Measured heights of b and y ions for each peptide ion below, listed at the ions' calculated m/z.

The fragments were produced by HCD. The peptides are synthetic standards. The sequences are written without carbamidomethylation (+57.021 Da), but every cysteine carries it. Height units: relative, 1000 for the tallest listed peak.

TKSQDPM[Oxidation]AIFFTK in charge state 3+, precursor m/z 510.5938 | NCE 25
  147.113   30 <y1>
  230.150   120 <b2>
  248.160   60 <y2>
  280.637   10 <b5++>
  328.194   20 <y5++>
  329.164   90 <b6++>
  395.229   70 <y3>
  402.681   110 <b7++>
  438.200   80 <b8++>
  445.241   20 <b4>
  485.757   1000 <y8++>
  494.742   20 <b9++>
  542.297   290 <y4>
  543.270   40 <y9++>
  560.267   430 <b5>
  650.816   50 <y11++>
  655.381   170 <y5>
  657.320   40 <b6>
  714.863   40 <y12++>
  726.419   310 <y6>
  804.356   30 <b7>
  873.454   60 <y7>
  875.393   80 <b8>
  970.507   50 <y8>
  1085.534   20 <y9>

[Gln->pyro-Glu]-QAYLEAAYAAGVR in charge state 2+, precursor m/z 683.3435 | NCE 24
  175.119   90 <y1>
  274.187   50 <y2>
  331.209   230 <y3>
  346.140   140 <b3>
  402.246   210 <y4>
  459.224   490 <b4>
  473.283   370 <y5>
  510.777   60 <y10++>
  588.266   400 <b5>
  592.309   50 <y11++>
  636.346   630 <y6>
  659.304   460 <b6>
  707.383   650 <y7>
  730.341   400 <b7>
  778.421   1000 <y8>
  893.404   110 <b8>
  907.463   570 <y9>
  964.441   60 <b9>
  1020.547   50 <y10>

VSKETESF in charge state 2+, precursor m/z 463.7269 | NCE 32
  166.086   1000 <y1>
  187.108   40 <b2>
  253.118   240 <y2>
  444.245   50 <b4>
  545.293   30 <b5>
  674.336   50 <b6>
  740.346   120 <y6>
  761.368   30 <b7>
  827.378   250 <y7>

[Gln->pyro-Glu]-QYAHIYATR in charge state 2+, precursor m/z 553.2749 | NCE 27
  175.119   110 <y1>
  275.103   20 <b2>
  276.167   60 <y2>
  346.140   10 <b3>
  347.204   240 <y3>
  380.709   640 <y6++>
  416.227   160 <y7++>
  483.199   760 <b4>
  497.759   10 <y8++>
  510.267   1000 <y4>
  596.283   320 <b5>
  623.351   670 <y5>
  759.346   110 <b6>
  760.410   90 <y6>
  830.383   60 <b7>
  931.431   20 <b8>

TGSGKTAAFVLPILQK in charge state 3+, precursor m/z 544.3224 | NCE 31
  147.113   60 <y1>
  159.076   60 <b2>
  275.171   70 <y2>
  299.700   220 <y5++>
  356.242   70 <y6++>
  388.255   150 <y3>
  411.211   80 <b9++>
  431.225   40 <b5>
  460.745   30 <b10++>
  501.340   50 <y4>
  598.392   1000 <y5>
  603.310   30 <b7>
  674.347   230 <b8>
  711.476   310 <y6>
  736.945   20 <y14++>
  765.456   20 <y15++>
  810.545   110 <y7>
  821.415   490 <b9>
  920.484   360 <b10>
  957.613   30 <y8>
  1033.568   30 <b11>

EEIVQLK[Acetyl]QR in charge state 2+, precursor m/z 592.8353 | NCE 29
  175.119   80 <y1>
  259.092   580 <b2>
  303.178   180 <y2>
  357.716   70 <y5++>
  372.177   280 <b3>
  407.251   90 <y6++>
  463.793   40 <y7++>
  471.245   50 <b4>
  473.283   390 <y3>
  586.367   580 <y4>
  599.304   20 <b5>
  712.388   10 <b6>
  714.426   1000 <y5>
  813.494   700 <y6>
  926.578   240 <y7>

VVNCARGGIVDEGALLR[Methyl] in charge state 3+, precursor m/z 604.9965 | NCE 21
  189.135   10 <y1>
  199.144   190 <b2>
  302.219   20 <y2>
  313.187   30 <b3>
  394.219   30 <y7++>
  415.303   30 <y3>
  443.753   70 <y8++>
  464.245   110 <b9++>
  486.340   40 <y4>
  513.779   120 <b10++>
  543.361   150 <y5>
  571.293   80 <b11++>
  635.367   30 <y12++>
  635.814   100 <b12++>
  664.325   40 <b13++>
  670.886   50 <y13++>
  672.404   60 <y6>
  699.843   30 <b14++>
  700.356   20 <b6>
  750.901   140 <y14++>
  756.385   10 <b15++>
  787.431   180 <y7>
  807.923   1000 <y15++>
  814.399   20 <b8>
  857.457   80 <y16++>
  886.499   50 <y8>
  927.483   100 <b9>
  1026.551   30 <b10>
  1141.578   10 <b11>

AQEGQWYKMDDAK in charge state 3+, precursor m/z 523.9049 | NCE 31
  147.113   260 <y1>
  200.103   570 <b2>
  218.150   1000 <y2>
  329.146   50 <b3>
  333.177   150 <y3>
  354.173   40 <y6++>
  435.705   50 <y7++>
  448.204   90 <y4>
  528.745   160 <y8++>
  579.244   250 <y5>
  592.774   40 <y9++>
  621.285   440 <y10++>
  685.806   790 <y11++>
  700.305   10 <b6>
  707.339   280 <y6>
  749.835   40 <y12++>
  870.403   300 <y7>
  1056.482   250 <y8>
  1241.562   20 <y10>

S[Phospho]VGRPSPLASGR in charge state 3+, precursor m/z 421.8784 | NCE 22
  175.119   40 <y1>
  195.608   30 <y4++>
  232.140   30 <y2>
  267.074   10 <b2>
  300.677   190 <y6++>
  319.172   230 <y3>
  344.193   10 <y7++>
  381.171   20 <b7++>
  390.210   720 <y4>
  392.719   30 <y8++>
  437.713   20 <b8++>
  499.281   1000 <y10++>
  503.294   220 <y5>
  548.815   120 <y11++>
  600.346   80 <y6>
  664.281   30 <b6>
  784.431   10 <y8>
  874.418   20 <b8>

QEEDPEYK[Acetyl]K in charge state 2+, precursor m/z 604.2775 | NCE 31
  147.113   100 <y1>
  258.108   70 <b2>
  317.218   260 <y2>
  353.692   260 <y5++>
  387.151   20 <b3>
  411.206   30 <y6++>
  480.282   240 <y3>
  502.178   10 <b4>
  609.324   90 <y4>
  706.377   1000 <y5>
  821.404   130 <y6>
  891.337   30 <b7>
  950.447   140 <y7>
  1061.442   20 <b8>
  1079.489   40 <y8>

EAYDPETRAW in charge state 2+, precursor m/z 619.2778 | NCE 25
  201.087   211 <b2>
  205.097   244 <y1>
  276.134   100 <y2>
  364.150   44 <b3>
  380.193   389 <y6++>
  432.235   22 <y3>
  437.706   67 <y7++>
  479.177   67 <b4>
  519.238   22 <y8++>
  533.283   100 <y4>
  662.326   67 <y5>
  759.378   1000 <y6>
  874.405   278 <y7>
  962.421   100 <b8>
  1033.458   122 <b9>
  1037.469   200 <y8>

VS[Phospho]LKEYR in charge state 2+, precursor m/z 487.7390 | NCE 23
  175.119   50 <y1>
  267.074   120 <b2>
  298.164   80 <y4++>
  338.182   1000 <y2>
  354.706   210 <y5++>
  438.205   180 <y6++>
  467.225   360 <y3>
  595.320   330 <y4>
  637.296   100 <b5>
  708.404   170 <y5>

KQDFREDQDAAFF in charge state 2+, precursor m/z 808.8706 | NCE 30
  166.086   130 <y1>
  257.161   30 <b2>
  313.155   430 <y2>
  372.188   70 <b3>
  460.217   40 <b7++>
  524.246   40 <b8++>
  581.760   350 <b9++>
  617.278   600 <b10++>
  652.797   1000 <b11++>
  675.357   20 <b5>
  726.331   330 <b12++>
  804.400   20 <b6>
  919.427   110 <b7>
  1047.485   30 <b8>
  1098.485   10 <y9>
  1162.512   100 <b9>
  1233.549   80 <b10>
  1245.553   40 <y10>
  1304.587   200 <b11>
  1360.580   40 <y11>

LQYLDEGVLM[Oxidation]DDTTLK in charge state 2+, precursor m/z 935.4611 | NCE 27
  147.113   60 <y1>
  242.150   1000 <b2>
  260.197   40 <y2>
  361.245   50 <y3>
  405.213   630 <b3>
  462.292   70 <y4>
  518.297   80 <b4>
  577.319   80 <y5>
  619.303   10 <y11++>
  633.324   80 <b5>
  676.816   30 <y12++>
  692.346   130 <y6>
  733.358   30 <y13++>
  762.367   50 <b6>
  814.890   170 <y14++>
  819.388   40 <b7>
  839.382   260 <y7>
  878.919   40 <y15++>
  918.457   110 <b8>
  952.466   580 <y8>
  1031.541   40 <b9>
  1051.534   130 <y9>
  1108.555   550 <y10>
  1237.598   290 <y11>
  1293.603   10 <b11>
  1352.625   720 <y12>
  1465.709   390 <y13>
  1610.725   30 <b14>
  1628.772   550 <y14>